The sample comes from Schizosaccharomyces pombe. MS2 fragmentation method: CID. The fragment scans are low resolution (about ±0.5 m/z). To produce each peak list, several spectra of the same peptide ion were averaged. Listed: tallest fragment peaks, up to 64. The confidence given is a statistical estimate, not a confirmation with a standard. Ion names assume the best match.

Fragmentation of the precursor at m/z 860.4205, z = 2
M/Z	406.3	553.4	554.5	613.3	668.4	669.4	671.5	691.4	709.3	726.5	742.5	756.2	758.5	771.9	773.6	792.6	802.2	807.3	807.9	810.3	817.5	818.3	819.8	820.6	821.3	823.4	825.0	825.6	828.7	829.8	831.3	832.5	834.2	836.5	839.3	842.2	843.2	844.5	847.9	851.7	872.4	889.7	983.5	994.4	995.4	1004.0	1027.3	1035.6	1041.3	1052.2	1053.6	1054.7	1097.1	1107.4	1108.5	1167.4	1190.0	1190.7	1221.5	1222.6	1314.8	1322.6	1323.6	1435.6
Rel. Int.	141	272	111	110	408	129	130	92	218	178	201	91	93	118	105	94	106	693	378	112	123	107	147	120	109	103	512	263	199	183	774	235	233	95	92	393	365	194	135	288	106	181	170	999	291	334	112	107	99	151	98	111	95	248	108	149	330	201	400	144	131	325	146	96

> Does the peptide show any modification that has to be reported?
No, nothing to report.

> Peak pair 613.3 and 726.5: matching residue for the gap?
Gap: 113.2 | Match: leucine or isoleucine (L/I) | Residue mass: 113.1

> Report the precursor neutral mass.
It comes to 1718.826 Da, via (m/z − 1.00728) × 2.

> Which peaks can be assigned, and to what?
y4 406.3
y6 668.4
y7 831.3
y8 994.4
y9 1107.4
y10 1221.5
y11 1322.6
y12 1435.6
b6 613.3
b7 726.5
b10 1167.4
b8-NH3 872.4
b7-NH3 or y12-H2O++ 709.3
y6 isotope 669.4
y8 isotope 995.4
y9 isotope 1108.5
y10 isotope 1222.6
y11 isotope 1323.6

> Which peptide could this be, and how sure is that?
1) VGQLTNLYYDFSSGR (secure, 99%)

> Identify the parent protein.
F-box/WD repeat-containing protein pof10 (pof10, Q9P7W4), residues 123 to 137.

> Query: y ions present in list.
y4, y6, y7, y8, y9, y10, y11 and y12.

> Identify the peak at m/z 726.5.
What appears at m/z 726.5 is b7, namely the first 7 residues (VGQLTNL), charge 1+.